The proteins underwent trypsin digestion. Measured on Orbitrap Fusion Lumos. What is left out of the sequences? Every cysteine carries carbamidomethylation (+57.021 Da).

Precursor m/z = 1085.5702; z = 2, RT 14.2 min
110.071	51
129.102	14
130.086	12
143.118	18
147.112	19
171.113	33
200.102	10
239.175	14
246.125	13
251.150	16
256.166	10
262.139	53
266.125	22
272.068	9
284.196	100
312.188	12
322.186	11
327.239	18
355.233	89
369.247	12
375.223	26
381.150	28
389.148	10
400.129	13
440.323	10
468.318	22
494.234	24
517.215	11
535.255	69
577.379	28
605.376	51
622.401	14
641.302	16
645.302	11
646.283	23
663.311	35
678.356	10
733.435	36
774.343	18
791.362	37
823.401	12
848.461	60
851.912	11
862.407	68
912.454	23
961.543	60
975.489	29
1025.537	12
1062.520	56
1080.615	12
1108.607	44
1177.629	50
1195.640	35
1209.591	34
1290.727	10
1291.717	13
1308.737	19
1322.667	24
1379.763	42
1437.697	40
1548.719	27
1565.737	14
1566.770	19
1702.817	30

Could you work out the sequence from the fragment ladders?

The neutral mass of the precursor (m/z 1085.5702, 2+) is 2169.126 Da.

The y-ion series, read from the C-terminus, with a start of 19.018 (water plus a proton):
y1 147.112: +128.094 = K
y2 262.139: +115.027 = D
y3 375.223: +113.084 = L/I
y4 535.255: +160.032 = C(+57.02)
y5 663.311: +128.056 = Q
y6 791.362: +128.051 = Q
y7 862.407: +71.045 = A
y8 975.489: +113.082 = L/I
y9 1062.520: +87.031 = S
y10 1209.591: +147.071 = F
y11 1322.667: +113.076 = L/I
y12 1437.697: +115.030 = D
y14 1702.817: +265.120 = possibly H + Q
The last y ion falls 467.32 short of MH+, which corresponds to a stretch of undetermined residues

b ions: N-terminus first, starting mass one proton (1.007):
b2 171.113: +170.106 = possibly A + V, or G + L/I
b3 284.196: +113.083 = L/I
b4 355.233: +71.037 = A
b5 468.318: +113.085 = L/I
b6 605.376: +137.058 = H
b7 733.435: +128.059 = Q
b8 848.461: +115.026 = D
b9 961.543: +113.082 = L/I
b10 1108.607: +147.064 = F
b11 1195.640: +87.033 = S
b12 1308.737: +113.097 = L/I
b13 1379.763: +71.026 = A

Partial sequence: {170.106}LALHQDLFSLAQQCLDK. L is written for L/I.

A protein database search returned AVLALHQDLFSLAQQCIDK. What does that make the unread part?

The gap of 170.106 is AV, calculated 170.106.
The whole peptide comes to 2169.125 Da, against 2169.126 measured.

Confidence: confident, 99%
Fragment assignments: 110.071 [imm H] | 129.102 [y1-H2O] | 130.086 [y1-NH3] | 143.118 [a2] | 147.112 [y1] | 171.113 [b2] | 200.102 [AQ internal] | 251.150 [LH internal] | 262.139 [y2] | 266.125 [HQ internal] | 284.196 [b3] | 322.186 [ALH internal] | 327.239 [a4] | 355.233 [b4] | 375.223 [y3] | 381.150 [HQD internal] | 389.148 [CID internal] | 440.323 [a5] | 468.318 [b5] | 494.234 [LHQD internal] | 535.255 [y4] | 577.379 [a6] | 605.376 [b6] | 645.302 [y5-H2O] | 646.283 [y5-NH3] | 663.311 [y5] | 733.435 [b7] | 774.343 [y6-NH3] | 791.362 [y6] | 848.461 [b8] | 851.912 [y14++] | 862.407 [y7] | 961.543 [b9] | 975.489 [y8] | 1062.520 [y9] | 1080.615 [a10] | 1108.607 [b10] | 1177.629 [b11-H2O] | 1195.640 [b11] | 1209.591 [y10] | 1290.727 [b12-H2O] | 1308.737 [b12] | 1322.667 [y11] | 1379.763 [b13] | 1437.697 [y12] | 1548.719 [y13-NH3] | 1702.817 [y14]